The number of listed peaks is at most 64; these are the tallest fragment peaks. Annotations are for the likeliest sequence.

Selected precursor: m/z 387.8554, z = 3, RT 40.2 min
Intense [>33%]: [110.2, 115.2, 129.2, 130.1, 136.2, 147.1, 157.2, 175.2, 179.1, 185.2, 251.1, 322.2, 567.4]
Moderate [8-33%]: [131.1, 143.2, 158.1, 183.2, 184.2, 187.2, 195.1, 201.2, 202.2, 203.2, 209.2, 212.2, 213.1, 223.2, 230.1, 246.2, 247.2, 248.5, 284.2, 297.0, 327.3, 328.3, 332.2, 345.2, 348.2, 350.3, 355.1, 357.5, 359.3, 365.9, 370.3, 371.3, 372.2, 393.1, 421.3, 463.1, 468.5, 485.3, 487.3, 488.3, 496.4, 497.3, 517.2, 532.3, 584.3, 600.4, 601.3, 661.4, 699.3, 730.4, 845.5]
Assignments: 110.2 = immonium H; 129.2 = y1-H2O; 130.1 = y1-NH3; 136.2 = immonium Y; 147.1 = y1; 175.2 = a2; 203.2 = b2; 246.2 = y2; 284.2 = y5++; 359.3 = y3; 365.9 = y6++; 496.4 = y4; 497.3 = y4 isotope; 567.4 = y5; 730.4 = y6; 845.5 = y7
Matches:
- SDNDYAHLVK - 0.99
Modified residues: none
Chemical formula: C50H76N14O18
Precursor error: -1.6 ppm
Backbone bonds with an ion: 8 of 9
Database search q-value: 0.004
Stretches of unproven order: S1-D2

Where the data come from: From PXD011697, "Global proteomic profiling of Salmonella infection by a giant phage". The sample: organism: Salmonella enterica serovar Typhimurium; material: cells; medium: M9CA medium with glucose. Digested with trypsin. The instrument was Orbitrap Fusion Lumos. Expect fragment mass errors of up to 0.5 m/z.